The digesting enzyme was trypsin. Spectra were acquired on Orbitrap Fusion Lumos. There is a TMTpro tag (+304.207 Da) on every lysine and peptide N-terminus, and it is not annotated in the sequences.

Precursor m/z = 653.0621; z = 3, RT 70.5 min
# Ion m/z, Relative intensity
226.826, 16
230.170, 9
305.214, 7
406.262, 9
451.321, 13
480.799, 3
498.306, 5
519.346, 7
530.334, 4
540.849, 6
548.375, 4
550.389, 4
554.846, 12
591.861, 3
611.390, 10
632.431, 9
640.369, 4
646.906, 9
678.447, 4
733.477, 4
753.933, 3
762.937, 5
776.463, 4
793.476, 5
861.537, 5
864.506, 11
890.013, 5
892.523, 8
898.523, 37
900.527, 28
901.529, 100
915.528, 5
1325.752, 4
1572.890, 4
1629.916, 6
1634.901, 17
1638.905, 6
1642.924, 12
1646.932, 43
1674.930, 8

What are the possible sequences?
TLLTQFRDQVK
Assignment confidence: 0.99
Runners-up: none

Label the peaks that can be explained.
451.321	y1
550.389	y2
678.447	y3
793.476	y4
1325.752	y8
776.463	y10²⁺
406.262	b1
519.346	b2
632.431	b3
733.477	b4
861.537	b5
640.369	b8²⁺
753.933	b10²⁺
305.214	tag ion